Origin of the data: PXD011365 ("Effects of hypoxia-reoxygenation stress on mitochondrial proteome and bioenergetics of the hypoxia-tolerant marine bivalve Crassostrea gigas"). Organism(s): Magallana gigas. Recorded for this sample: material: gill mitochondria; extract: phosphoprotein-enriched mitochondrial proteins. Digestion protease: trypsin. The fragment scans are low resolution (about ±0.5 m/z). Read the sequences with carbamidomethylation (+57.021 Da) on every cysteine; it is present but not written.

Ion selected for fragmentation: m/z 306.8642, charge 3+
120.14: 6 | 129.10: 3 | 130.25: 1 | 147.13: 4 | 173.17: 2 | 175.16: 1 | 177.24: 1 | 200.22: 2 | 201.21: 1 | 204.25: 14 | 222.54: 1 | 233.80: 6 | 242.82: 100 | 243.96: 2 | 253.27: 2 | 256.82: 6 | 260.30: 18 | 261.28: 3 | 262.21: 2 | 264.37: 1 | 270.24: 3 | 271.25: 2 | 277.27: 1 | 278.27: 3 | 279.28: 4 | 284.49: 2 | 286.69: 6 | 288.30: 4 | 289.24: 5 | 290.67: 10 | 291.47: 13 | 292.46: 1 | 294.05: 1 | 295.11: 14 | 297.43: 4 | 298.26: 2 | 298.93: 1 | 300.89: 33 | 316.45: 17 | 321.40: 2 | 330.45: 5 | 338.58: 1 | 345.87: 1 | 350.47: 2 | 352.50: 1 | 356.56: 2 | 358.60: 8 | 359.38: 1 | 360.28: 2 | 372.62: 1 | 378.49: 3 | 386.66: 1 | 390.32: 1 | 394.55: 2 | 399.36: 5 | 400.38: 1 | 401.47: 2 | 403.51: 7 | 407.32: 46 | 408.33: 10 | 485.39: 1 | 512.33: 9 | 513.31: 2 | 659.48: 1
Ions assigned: 147.13 = y1, 260.30 = y2, 407.32 = y3, 204.25 = y3++, 403.51 = y6++, 270.24 = b2, 399.36 = b3, 200.22 = b3++, 512.33 = b4, 256.82 = b4++, 129.10 = y1-H2O, 316.45 = y5-H2O++, 300.89 = parent-H2O+++, 120.14 = imm. F, 400.38 = b3 isotope, 408.33 = y3 isotope, 513.31 = b4 isotope
Likeliest peptide: LREIFIK (prob. 99%)
Mods: none | Formula: C44H75N11O10 | Precursor mass error: +1.0 ppm | Backbone bonds with an ion: 6 of 6 | Precursor neutral mass: 917.571 Da | Order not shown by the fragments: none